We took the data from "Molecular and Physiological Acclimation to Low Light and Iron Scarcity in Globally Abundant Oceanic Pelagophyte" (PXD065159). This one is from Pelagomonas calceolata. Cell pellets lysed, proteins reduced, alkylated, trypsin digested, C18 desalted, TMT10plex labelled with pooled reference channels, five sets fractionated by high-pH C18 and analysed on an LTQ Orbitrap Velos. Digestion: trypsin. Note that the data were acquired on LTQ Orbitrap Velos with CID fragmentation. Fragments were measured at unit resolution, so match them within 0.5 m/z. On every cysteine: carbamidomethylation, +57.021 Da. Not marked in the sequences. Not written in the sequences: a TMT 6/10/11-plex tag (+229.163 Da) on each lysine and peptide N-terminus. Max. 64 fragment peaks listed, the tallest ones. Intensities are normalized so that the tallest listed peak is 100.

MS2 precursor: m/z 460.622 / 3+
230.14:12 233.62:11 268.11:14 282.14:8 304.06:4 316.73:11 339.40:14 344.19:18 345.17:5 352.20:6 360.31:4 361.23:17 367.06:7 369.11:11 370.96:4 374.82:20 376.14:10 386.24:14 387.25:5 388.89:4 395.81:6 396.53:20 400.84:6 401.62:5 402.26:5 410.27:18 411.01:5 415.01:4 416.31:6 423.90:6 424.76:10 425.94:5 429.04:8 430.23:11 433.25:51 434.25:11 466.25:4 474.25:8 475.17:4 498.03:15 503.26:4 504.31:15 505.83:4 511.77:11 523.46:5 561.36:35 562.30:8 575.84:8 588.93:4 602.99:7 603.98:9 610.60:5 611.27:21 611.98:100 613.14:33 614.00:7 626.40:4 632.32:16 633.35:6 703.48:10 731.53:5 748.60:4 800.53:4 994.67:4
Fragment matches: 376.14 [y1] | 433.25 [y2] | 504.31 [y3] | 561.36 [y4] | 632.32 [y5] | 316.73 [y5++] | 703.48 [y6] | 352.20 [y6++] | 800.53 [y7] | 400.84 [y7++] | 994.67 [y9] | 498.03 [y9++] | 386.24 [b1] | 339.40 [b4++] | 374.82 [b5++] | 410.27 [b6++] | 474.25 [b8++] | 416.31 [y2-NH3] | 466.25 [b2-NH3] | 430.23 [b7-NH3++ or b7-H2O++] | 387.25 [b1 iso1] | 434.25 [y2 iso1] | 633.35 [y5 iso1]
ID: RPPPAAGAGK
Est. probability: 99%
Modified residues: only the fixed ones
Chemical formula: C56[13C]8H108N16[15N]2O15
Monoisotopic mass: 1378.8451 Da
Intensity explained: 41%
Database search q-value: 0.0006
Species: Pelagomonas calceolata
Order taken from the database: none